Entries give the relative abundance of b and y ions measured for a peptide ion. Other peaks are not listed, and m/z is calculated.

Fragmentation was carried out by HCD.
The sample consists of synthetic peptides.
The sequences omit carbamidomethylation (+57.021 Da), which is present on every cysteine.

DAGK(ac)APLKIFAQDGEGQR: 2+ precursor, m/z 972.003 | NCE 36
175.119/15.00 y1
187.071/15.00 b2
244.093/8.00 b3
360.199/32.01 y3
414.198/28.00 b4
485.235/13.00 b5
546.263/100.00 y5
624.820/10.00 y11^2+
661.290/12.00 y6
681.362/2.00 y12^2+
729.889/9.00 y13^2+
789.349/13.00 y7
860.386/36.01 y8
914.489/5.00 y17^2+
936.551/4.00 b9
1007.454/79.00 y9
1120.538/64.01 y10
1248.633/34.01 y11
1361.717/9.00 y12
1458.770/93.02 y13
1529.807/18.01 y14

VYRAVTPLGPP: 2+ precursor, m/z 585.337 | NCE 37
116.071/13.00 y1
213.123/100.00 y2
263.139/1.00 b2
270.145/21.00 y3
383.229/2.00 y4
394.227/3.00 b7^2+
419.240/7.00 b3
479.279/2.00 b9^2+
480.282/4.00 y5
490.277/4.00 b4
589.346/7.00 b5
690.393/12.00 b6
787.446/1.00 b7
900.530/18.99 b8
957.552/54.98 b9

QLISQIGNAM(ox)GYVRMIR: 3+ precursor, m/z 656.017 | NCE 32
175.119/21.00 y1
242.150/43.99 b2
355.234/18.01 b3
419.243/3.00 y3
442.266/3.00 b4
447.753/2.00 y7^2+
556.789/2.00 y9^2+
613.810/4.00 y10^2+
642.321/79.98 y11^2+
698.863/60.99 y12^2+
762.892/25.00 y13^2+
774.404/100.00 b14^2+
806.408/89.99 y14^2+
862.950/79.00 y15^2+
919.492/3.00 y16^2+

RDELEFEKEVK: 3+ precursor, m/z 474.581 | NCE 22
147.113/23.00 y1
246.181/100.00 y2
252.163/9.00 y4^2+
257.635/2.00 b4^2+
272.135/4.00 b2
316.684/4.00 y5^2+
322.156/6.00 b5^2+
375.224/4.00 y3
390.219/56.01 y6^2+
395.690/1.00 b6^2+
401.178/22.00 b3
454.740/5.00 y7^2+
503.319/11.00 y4
511.282/9.00 y8^2+
514.262/32.01 b4
524.259/3.00 b8^2+
575.803/3.00 y9^2+
588.780/91.99 b9^2+
632.361/10.00 y5
638.314/18.99 b10^2+
643.305/33.01 b5
779.430/13.00 y6
790.373/7.00 b6
908.472/3.00 y7
919.416/10.00 b7
1047.510/2.00 b8

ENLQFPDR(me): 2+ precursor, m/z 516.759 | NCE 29
189.135/22.00 y1
244.093/31.01 b2
304.162/6.00 y2
357.177/10.00 b3
395.216/2.00 y6^2+
401.214/83.98 y3
548.283/100.00 y4
676.341/56.98 y5
789.425/34.01 y6

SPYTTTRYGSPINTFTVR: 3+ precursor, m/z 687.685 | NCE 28
175.119/4.92 y1
185.092/24.58 b2
348.155/4.92 b3
449.203/4.92 b4
474.269/16.39 y8^2+
514.246/8.20 b9^2+
522.303/9.84 y4
557.762/3.28 b10^2+
606.288/4.92 b11^2+
623.351/14.76 y5
705.878/4.92 y12^2+
737.394/39.36 y6
756.402/14.76 y13^2+
806.926/47.53 y14^2+
850.478/4.92 y7
857.450/100.00 y15^2+
938.981/95.07 y16^2+
947.531/13.11 y8
1027.484/8.20 b9
1114.516/18.03 b10

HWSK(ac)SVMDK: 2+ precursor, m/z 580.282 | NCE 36
147.113/60.01 y1
262.140/60.99 y2
291.145/4.00 b4^2+
324.146/100.00 b2
334.661/8.00 b5^2+
393.180/54.00 y3
411.178/8.00 b3
492.249/17.00 y4
579.281/31.01 y5
581.283/22.00 b4
668.315/25.00 b5
749.386/38.99 y6
767.383/24.00 b6
836.418/66.99 y7
898.424/8.00 b7
1013.451/9.00 b8
1022.498/41.99 y8

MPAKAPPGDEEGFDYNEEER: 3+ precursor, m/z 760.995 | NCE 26
175.119/10.00 y1
229.101/8.00 b2
300.138/9.00 b3
304.162/13.00 y2
420.180/8.00 y6^2+
428.233/8.00 b4
433.204/28.00 y3
477.694/3.00 y7^2+
497.737/36.01 b10^2+
499.270/25.00 b5
551.228/18.01 y8^2+
562.247/73.00 y4
579.739/13.00 y9^2+
590.769/52.00 b12^2+
596.323/9.00 b6
644.260/10.00 y10^2+
664.303/36.01 b13^2+
676.290/54.98 y5
721.816/50.98 b14^2+
750.397/3.00 b8
803.348/11.00 b15^2+
839.353/58.98 y6
843.332/6.00 y14^2+
860.370/2.00 b16^2+
865.424/14.00 b9
891.858/27.00 y15^2+
924.891/6.00 b17^2+
927.377/6.00 y16^2+
954.380/100.00 y7
989.412/5.00 b18^2+
994.466/24.00 b10
1026.943/13.00 y18^2+
1075.469/48.00 y19^2+
1101.448/27.00 y8
1123.509/18.01 b11
1158.470/58.01 y9
1180.530/17.00 b12
1287.512/13.00 y10

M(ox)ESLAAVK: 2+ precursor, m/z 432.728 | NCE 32
147.113/100.00 y1
246.181/54.00 y2
277.085/22.00 b2
317.218/42.99 y3
364.117/7.00 b3
388.255/66.99 y4
501.340/25.00 y5
548.238/8.00 b5
588.372/77.98 y6
717.414/25.00 y7

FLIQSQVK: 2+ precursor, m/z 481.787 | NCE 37
147.113/18.99 y1
246.181/34.01 y2
261.160/62.99 b2
351.711/2.00 y6^2+
374.240/15.00 y3
461.272/95.02 y4
502.302/1.00 b4
589.334/60.01 b5
702.414/100.00 y6
815.499/21.00 y7

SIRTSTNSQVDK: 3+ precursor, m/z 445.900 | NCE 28
147.113/30.00 y1
179.116/3.00 b3^2+
201.123/17.00 b2
229.640/4.00 b4^2+
245.137/3.00 y4^2+
262.140/45.00 y2
273.156/9.00 b5^2+
288.653/16.00 y5^2+
323.680/6.00 b6^2+
345.674/6.00 y6^2+
357.224/13.00 b3
361.208/75.98 y3
380.701/9.00 b7^2+
396.198/2.00 y7^2+
424.217/33.01 b8^2+
458.272/18.01 b4
488.246/2.00 b9^2+
489.267/28.00 y4
537.781/3.00 b10^2+
545.304/46.00 b5
568.289/77.00 y10^2+
576.299/100.00 y5
624.831/8.00 y11^2+
646.352/50.98 b6
690.342/54.98 y6
760.395/31.01 b7
791.389/6.00 y7
847.427/8.00 b8
975.485/3.00 b9